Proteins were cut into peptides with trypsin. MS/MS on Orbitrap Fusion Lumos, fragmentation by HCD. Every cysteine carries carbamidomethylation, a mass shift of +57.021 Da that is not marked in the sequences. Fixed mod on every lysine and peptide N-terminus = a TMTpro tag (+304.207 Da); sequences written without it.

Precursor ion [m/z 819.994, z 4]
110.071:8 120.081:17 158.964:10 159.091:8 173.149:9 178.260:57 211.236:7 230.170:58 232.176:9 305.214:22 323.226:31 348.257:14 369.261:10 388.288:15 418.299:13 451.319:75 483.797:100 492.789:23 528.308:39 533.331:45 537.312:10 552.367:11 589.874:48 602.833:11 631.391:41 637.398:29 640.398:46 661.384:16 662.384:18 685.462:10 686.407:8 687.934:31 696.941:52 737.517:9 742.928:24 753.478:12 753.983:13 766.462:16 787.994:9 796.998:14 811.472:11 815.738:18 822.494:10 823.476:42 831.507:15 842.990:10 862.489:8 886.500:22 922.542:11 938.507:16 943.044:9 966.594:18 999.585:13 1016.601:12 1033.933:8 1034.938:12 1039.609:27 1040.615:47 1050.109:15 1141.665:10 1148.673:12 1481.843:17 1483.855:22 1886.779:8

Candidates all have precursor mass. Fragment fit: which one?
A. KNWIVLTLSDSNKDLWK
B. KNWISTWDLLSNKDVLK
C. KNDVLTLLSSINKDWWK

Option C. Matched b and y ions by option: 4 for A, 3 for B and 20 for C.

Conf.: 99%
Matched peaks: 483.797 (b3++), 451.319 (y1), 696.941 (b7++), 589.874 (b5++), 640.398 (b6++), 533.331 (b4++), 823.476 (y3), 631.391 (b6-H2O++), 687.934 (b7-H2O++), 637.398 (y2), 742.928 (y6++), 305.214 (tag ion), 886.500 (y9++), 815.738 (parent-NH3++++), 966.594 (b3), 662.384 (int. NKD), 938.507 (y4), 1050.109 (y12++), 831.507 (b10-H2O++), 796.998 (b9++), 753.983 (b8++ M+1), 999.585 (y11++), 753.478 (b8++), 369.261 (b1++), 842.990 (y8++), 943.044 (y10++), 737.517 (b1), 787.994 (b9-H2O++), 159.091 (imm. W)